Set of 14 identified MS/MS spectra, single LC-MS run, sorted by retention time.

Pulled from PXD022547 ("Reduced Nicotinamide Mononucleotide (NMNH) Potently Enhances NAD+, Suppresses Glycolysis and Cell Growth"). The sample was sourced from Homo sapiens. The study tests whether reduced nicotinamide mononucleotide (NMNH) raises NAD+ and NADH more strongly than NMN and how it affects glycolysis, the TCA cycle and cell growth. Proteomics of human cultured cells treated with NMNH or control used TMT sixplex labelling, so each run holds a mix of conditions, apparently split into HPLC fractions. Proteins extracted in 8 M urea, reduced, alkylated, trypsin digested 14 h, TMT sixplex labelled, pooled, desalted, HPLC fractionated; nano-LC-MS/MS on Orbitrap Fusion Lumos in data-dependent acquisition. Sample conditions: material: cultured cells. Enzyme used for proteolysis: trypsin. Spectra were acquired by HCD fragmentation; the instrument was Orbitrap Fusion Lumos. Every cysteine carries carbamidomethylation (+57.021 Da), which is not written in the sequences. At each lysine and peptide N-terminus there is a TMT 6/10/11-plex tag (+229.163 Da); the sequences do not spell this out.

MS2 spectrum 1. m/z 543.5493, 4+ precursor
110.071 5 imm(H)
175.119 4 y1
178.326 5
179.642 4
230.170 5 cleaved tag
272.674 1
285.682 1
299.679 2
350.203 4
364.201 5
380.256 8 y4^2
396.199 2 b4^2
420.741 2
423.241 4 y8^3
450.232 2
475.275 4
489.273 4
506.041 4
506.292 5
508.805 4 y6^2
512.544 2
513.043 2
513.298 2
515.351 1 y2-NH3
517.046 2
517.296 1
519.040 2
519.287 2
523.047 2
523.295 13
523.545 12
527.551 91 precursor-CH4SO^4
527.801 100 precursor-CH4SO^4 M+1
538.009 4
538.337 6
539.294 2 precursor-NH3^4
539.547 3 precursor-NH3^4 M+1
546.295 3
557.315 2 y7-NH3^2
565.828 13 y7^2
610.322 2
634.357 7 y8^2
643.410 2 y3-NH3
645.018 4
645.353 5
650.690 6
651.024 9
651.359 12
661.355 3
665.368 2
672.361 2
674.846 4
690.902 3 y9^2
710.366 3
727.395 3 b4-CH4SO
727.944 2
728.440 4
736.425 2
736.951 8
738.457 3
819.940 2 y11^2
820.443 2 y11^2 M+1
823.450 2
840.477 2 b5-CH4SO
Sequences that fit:
1. RM[Oxidation]EELHNQEVQKR (0.90)
Elemental formula: C85[13C]8H157N27[15N]2O28S | Taxon: Homo sapiens

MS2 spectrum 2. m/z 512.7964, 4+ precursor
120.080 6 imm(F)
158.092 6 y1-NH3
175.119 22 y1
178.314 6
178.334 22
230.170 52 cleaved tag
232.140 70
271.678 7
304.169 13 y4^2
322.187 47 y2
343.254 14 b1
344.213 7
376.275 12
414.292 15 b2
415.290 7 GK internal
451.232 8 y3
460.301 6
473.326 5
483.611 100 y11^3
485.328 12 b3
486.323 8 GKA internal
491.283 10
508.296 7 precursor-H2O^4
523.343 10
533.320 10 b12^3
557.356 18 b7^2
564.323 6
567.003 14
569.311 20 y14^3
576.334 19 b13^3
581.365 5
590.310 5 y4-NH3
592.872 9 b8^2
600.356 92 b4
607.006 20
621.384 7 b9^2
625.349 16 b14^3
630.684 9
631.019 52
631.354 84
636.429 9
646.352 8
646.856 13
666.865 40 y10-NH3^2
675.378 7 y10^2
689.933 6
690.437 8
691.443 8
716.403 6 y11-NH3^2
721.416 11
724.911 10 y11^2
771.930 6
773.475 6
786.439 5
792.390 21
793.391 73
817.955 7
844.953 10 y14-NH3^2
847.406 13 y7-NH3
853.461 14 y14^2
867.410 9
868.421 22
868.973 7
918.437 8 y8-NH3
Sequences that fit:
1. LAADVGKAGAEREFR (0.99)
Elemental formula: C84[13C]8H152N24[15N]2O26 | Taxon: Homo sapiens

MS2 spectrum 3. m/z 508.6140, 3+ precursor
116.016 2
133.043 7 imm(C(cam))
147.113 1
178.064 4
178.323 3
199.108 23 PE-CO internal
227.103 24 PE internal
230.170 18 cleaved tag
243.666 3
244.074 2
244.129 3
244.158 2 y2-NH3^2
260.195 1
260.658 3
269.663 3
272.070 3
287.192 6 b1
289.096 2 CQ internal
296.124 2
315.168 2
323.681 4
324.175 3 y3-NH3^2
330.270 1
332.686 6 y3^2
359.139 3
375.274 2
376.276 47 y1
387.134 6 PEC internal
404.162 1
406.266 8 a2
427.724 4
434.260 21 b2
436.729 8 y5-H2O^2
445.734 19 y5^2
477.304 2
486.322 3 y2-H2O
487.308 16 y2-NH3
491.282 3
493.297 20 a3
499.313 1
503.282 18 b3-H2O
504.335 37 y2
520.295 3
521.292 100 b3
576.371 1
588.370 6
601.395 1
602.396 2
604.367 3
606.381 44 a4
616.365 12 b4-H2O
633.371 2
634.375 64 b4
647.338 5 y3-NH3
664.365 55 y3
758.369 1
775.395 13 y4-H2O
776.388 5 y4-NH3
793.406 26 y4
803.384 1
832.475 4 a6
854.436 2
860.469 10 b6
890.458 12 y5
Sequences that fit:
1. GFSIPECQK (0.99)
Elemental formula: C62[13C]8H112N14[15N]2O19S | Taxon: Homo sapiens

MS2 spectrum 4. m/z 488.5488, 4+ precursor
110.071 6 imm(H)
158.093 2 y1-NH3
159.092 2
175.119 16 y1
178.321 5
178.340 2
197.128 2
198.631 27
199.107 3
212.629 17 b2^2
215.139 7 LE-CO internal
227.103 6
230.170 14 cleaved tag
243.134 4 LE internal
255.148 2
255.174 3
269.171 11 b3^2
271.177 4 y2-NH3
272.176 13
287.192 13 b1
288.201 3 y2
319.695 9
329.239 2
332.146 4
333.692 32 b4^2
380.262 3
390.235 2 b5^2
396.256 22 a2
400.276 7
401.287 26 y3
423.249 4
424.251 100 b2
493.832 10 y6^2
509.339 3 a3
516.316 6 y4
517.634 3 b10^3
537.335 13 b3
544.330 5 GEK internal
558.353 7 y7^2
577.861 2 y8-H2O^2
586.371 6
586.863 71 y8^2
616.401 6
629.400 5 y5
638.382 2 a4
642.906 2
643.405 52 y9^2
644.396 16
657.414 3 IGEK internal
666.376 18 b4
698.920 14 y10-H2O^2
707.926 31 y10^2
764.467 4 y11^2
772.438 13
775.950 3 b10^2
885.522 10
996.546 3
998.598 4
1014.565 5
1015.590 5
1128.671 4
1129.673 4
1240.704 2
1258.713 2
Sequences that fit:
1. GHLEIGEKLDIIR (0.99)
Elemental formula: C82[13C]8H153N21[15N]2O24 | Taxon: Homo sapiens

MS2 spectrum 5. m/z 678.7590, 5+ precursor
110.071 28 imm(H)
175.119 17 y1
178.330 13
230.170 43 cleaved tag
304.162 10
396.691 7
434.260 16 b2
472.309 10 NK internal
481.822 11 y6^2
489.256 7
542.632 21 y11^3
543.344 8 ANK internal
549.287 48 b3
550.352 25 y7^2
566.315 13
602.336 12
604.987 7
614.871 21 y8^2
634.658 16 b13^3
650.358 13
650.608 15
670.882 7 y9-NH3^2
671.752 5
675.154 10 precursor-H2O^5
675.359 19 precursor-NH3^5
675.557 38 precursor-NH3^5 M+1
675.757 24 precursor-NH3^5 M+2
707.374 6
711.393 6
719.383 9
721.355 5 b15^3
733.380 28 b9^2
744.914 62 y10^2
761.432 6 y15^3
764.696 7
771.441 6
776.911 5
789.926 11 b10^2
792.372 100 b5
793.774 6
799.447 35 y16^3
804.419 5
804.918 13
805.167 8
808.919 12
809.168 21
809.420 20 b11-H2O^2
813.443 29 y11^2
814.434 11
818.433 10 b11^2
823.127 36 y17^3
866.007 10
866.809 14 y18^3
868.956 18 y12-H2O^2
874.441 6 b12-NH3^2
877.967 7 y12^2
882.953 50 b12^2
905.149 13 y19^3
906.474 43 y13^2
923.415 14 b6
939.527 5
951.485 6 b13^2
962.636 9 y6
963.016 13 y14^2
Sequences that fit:
1. GFDQDMANKIGEHMEEHGIKFIR (0.99)
Elemental formula: C141[13C]12H240N37[15N]3O42S2 | Taxon: Homo sapiens

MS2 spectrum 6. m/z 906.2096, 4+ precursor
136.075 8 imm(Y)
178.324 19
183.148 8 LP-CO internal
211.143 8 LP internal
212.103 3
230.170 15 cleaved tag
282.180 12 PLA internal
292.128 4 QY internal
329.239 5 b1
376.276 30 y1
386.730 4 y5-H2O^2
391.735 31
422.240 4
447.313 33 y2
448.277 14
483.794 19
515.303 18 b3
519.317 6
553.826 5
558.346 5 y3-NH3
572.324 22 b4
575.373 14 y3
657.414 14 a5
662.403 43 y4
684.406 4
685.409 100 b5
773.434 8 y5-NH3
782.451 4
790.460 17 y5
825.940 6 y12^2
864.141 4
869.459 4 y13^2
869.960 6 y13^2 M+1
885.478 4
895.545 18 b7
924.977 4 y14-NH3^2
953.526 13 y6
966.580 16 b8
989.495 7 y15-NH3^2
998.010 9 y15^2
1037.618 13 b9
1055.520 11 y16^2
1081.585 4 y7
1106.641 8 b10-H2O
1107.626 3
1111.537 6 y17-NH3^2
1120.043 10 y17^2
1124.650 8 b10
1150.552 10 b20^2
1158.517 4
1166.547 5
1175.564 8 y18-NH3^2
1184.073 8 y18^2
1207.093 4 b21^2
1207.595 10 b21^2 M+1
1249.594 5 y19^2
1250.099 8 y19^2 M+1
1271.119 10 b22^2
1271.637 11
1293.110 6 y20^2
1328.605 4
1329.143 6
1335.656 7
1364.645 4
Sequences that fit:
1. VADGLPLAASMQEDEQSGRDLQQYQSQAK (0.99)
Elemental formula: C147[13C]8H251N41[15N]2O54S | Taxon: Homo sapiens

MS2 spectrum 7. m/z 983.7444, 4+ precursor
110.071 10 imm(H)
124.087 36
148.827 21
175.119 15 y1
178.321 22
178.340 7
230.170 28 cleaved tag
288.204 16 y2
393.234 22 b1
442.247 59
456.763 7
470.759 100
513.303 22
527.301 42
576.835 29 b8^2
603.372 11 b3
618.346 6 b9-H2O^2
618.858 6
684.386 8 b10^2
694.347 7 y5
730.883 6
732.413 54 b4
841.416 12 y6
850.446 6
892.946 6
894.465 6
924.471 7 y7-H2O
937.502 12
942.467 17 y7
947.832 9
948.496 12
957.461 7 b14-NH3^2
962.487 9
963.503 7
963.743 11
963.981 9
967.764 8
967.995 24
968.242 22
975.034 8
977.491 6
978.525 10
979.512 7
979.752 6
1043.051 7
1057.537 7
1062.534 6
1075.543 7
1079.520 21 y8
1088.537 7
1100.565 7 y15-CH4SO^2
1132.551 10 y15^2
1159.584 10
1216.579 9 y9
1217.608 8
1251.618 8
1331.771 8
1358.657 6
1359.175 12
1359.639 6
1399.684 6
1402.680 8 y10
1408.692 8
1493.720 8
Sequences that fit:
1. YPIEHGIITNWDDM[Oxidation]EKIWHHTFYNELR (0.99)
Elemental formula: C176[13C]8H265N43[15N]2O49S

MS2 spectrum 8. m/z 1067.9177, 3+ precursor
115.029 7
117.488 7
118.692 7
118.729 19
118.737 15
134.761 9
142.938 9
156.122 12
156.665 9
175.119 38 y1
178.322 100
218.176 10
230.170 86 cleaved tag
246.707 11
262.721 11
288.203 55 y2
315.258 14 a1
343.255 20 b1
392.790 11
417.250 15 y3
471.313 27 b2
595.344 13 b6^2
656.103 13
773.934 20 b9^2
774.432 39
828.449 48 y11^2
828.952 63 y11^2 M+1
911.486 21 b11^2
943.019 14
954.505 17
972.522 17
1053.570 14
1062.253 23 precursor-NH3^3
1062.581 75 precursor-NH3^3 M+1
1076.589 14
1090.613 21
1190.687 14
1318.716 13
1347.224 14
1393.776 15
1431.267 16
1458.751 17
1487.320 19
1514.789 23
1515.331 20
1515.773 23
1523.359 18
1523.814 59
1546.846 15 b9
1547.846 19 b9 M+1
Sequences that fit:
1. LQTMKEELDFQKNIYSEELR (0.90)
Elemental formula: C134[13C]12H236N31[15N]3O43S | Taxon: Homo sapiens

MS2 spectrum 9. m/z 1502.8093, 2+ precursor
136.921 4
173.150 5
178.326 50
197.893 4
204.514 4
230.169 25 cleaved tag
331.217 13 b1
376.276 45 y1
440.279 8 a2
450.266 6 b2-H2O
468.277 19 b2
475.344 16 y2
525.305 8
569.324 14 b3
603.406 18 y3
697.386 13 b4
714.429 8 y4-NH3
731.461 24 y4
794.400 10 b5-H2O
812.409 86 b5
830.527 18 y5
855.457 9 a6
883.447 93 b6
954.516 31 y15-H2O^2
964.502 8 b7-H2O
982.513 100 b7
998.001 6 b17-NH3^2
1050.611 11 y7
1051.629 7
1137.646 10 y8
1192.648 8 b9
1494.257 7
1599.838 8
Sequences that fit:
1. THTQDAVPLTLGQEFSGYVQQVK (0.99)
Elemental formula: C129[13C]8H216N32[15N]2O41 | Taxon: Homo sapiens

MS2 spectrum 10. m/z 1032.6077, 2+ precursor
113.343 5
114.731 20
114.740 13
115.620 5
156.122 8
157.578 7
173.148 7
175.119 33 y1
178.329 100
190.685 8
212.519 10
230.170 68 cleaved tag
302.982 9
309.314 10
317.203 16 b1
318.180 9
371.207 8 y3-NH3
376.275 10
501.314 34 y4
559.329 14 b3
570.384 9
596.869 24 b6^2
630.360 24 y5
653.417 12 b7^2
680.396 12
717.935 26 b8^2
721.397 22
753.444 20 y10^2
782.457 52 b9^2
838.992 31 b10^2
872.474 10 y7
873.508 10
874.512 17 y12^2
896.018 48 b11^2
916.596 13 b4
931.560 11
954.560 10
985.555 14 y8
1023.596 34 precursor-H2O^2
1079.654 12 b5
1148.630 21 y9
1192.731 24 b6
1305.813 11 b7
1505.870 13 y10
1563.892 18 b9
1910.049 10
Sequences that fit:
1. SLEKYIIEELNVR (0.99)
Elemental formula: C88[13C]8H160N20[15N]2O27 | Taxon: Homo sapiens

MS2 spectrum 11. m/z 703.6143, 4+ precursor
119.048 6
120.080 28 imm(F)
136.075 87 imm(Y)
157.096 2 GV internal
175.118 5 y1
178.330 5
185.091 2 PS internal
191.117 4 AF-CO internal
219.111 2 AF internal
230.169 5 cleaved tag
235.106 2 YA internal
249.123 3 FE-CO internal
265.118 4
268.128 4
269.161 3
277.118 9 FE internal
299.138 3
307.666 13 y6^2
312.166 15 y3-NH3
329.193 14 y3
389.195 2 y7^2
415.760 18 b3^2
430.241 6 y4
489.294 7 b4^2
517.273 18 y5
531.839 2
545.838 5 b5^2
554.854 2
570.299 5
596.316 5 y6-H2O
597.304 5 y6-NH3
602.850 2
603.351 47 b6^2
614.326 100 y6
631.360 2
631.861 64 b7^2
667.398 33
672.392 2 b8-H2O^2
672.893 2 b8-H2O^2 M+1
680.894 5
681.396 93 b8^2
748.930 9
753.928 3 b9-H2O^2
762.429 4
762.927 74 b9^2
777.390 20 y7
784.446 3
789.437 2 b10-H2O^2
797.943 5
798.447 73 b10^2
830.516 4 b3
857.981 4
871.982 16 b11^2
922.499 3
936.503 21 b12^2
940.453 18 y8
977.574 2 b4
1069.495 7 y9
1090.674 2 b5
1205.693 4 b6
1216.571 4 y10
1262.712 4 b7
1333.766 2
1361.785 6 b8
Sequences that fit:
1. QKDFLDGVYAFEYYPSTPGR (0.99)
Elemental formula: C126[13C]8H193N27[15N]2O37 | Taxon: Homo sapiens

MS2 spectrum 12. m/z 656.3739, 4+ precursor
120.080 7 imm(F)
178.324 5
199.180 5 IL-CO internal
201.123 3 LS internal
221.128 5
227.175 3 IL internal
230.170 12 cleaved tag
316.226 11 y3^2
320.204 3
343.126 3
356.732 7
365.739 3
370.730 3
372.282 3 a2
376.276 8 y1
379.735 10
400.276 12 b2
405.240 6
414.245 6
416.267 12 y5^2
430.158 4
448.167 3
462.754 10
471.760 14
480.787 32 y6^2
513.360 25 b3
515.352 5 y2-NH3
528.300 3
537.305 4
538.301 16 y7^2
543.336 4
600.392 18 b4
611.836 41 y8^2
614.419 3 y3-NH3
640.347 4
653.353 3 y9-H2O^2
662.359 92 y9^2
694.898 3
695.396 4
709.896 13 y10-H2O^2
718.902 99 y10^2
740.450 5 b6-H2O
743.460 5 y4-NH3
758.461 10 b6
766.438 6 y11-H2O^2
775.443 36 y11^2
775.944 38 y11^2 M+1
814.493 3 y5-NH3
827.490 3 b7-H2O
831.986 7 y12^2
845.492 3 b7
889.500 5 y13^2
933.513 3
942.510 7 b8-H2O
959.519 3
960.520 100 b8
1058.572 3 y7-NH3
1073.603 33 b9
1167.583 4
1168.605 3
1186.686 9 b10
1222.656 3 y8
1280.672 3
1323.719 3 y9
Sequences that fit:
1. GILSGTSDLLLTFDEAEVRK (0.99)
Elemental formula: C111[13C]8H198N26[15N]2O37 | Taxon: Homo sapiens

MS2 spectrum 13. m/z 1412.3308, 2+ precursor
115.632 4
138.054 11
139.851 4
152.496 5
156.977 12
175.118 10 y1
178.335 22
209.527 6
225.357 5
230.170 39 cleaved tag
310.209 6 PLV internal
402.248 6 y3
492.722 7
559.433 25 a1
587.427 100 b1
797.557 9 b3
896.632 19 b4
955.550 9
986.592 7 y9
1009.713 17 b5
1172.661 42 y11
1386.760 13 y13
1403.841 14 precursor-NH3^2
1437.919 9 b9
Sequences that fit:
1. KPLVIIAEDVDGEALSTLVLNR (0.90)
Elemental formula: C121[13C]8H221N29[15N]2O38 | Taxon: Homo sapiens

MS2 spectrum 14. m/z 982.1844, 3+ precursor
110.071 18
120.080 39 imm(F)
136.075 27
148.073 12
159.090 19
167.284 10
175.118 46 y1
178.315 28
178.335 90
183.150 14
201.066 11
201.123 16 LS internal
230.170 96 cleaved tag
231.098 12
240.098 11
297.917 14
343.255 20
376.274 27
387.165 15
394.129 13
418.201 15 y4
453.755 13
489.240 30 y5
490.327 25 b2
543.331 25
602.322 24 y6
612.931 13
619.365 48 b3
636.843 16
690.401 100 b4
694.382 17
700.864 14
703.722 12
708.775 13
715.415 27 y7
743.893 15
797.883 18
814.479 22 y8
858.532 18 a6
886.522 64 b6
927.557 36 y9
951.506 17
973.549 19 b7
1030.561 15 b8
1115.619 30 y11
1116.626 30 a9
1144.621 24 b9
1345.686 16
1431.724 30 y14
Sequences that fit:
1. FLEAPVSGNQQLSNDGMLVILAAGDR (0.99)
Elemental formula: C125[13C]4H211N34[15N]O41S | Taxon: Homo sapiens